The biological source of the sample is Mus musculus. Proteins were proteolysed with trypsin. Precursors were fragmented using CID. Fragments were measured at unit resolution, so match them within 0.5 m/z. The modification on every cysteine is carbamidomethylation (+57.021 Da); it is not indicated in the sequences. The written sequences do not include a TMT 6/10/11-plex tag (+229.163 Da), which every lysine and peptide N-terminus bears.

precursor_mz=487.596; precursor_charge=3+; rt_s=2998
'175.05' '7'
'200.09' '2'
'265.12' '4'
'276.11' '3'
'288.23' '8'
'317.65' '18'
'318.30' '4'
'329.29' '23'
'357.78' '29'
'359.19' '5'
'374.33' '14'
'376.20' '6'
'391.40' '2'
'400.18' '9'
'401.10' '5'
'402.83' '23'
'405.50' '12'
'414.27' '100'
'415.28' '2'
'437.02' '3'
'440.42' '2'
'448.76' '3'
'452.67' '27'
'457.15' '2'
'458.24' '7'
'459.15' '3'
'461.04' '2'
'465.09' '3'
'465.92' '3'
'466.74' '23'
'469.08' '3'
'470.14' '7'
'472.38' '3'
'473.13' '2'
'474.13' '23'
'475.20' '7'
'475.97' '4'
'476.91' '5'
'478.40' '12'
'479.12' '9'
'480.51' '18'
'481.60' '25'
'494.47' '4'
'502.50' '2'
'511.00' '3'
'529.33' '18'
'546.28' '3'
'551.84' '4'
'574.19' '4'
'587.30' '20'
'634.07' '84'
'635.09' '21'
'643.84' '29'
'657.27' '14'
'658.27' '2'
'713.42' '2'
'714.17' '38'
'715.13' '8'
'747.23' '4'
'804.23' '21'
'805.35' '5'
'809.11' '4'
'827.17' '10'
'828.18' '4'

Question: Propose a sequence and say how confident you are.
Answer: EVAQGLCDAIR (confidence 99%)

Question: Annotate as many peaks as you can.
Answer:
175.05  y1+
288.23  y2+
317.65  y5++
357.78  b5++
374.33  y6++
402.83  y7++
414.27  b6++
466.74  y8++
474.13  y4+
475.20  y4+ isotope
481.60  p-H2O+++
529.33  b3+
587.30  b9++
634.07  y5+
635.09  y5+ isotope
643.84  b10++
657.27  b4+
658.27  b4+ isotope
714.17  b5+
715.13  b5+ isotope
747.23  y6+
804.23  y7+
805.35  y7+ isotope
827.17  b6+
828.18  b6+ isotope

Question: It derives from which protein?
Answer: NAD(+) hydrolase SARM1 (Sarm1, Q6PDS3), residues 111 to 121.

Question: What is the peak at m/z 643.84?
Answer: The identity of the m/z 643.84 peak is b10++: the first 10 residues (EVAQGLCDAI), charge 2+.